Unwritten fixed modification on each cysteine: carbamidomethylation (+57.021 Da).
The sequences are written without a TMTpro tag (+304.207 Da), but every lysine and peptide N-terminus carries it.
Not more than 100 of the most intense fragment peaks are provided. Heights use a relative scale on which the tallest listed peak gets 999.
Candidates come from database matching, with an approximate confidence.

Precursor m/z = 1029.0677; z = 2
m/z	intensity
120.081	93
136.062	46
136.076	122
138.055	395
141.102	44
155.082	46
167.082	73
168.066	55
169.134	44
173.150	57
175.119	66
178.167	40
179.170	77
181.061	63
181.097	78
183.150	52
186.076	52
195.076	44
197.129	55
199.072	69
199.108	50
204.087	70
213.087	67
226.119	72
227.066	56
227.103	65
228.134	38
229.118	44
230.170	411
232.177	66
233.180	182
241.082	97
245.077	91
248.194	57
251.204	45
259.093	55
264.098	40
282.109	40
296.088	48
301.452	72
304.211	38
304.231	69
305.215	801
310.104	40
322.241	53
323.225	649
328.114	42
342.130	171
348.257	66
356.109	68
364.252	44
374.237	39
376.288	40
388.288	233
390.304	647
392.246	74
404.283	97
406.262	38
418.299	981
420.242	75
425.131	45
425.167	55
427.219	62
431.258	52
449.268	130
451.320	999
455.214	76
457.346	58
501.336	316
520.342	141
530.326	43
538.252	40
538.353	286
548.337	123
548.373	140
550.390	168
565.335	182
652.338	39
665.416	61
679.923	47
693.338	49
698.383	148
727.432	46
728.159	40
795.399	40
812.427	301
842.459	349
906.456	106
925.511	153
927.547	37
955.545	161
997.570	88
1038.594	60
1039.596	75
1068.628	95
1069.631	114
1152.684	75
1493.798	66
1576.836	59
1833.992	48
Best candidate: IM[Oxidation]PEDIIINCSK - 99%
Modified residues: oxidation on M2
Molecular formula: C77[13C]14H155N17[15N]4O27S2
Mass error: +0.7 ppm
Cleavages seen: 9 of 11
Neutral mass: 2056.121 Da
Order not fixed by the main ion series: P3-D5
What each peak is: y1 at 451.320; y2 at 538.353; y3 at 698.383; y4 at 812.427; y5 at 925.511; y6 at 1038.594; b1 at 418.299; b2 at 565.335; b5 at 906.456; y2-H2O at 520.342; y4-NH3 at 795.399; b2-CH4SO at 501.336; b4-CH4SO at 727.432; b5-CH4SO at 842.459; b6-CH4SO at 955.545; b7-CH4SO at 1068.628; a1 at 390.304; internal PED at 342.130; internal PEDI at 455.214; cleaved tag at 305.215; y6 isotope at 1039.596; b7-CH4SO isotope at 1069.631

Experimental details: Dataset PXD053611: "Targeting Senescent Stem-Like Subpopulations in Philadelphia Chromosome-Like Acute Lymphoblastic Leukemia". The specimen is from Mus musculus. Conditions of this sample: run type: fraction series; material: leukemia cells from xenograft; health: CRLF2-rearranged Ph-like B-cell acute lymphoblastic leukemia; treatment: ruxolitinib in vivo; extract: TiO2 phosphopeptide enrichment; mixed channels: ruxolitinib 0, 3, 7, 28, 56 days in two xenograft models; fraction: 20. The proteins underwent trypsin digestion. Mass spectrometer Q Exactive HF, fragmentation HCD.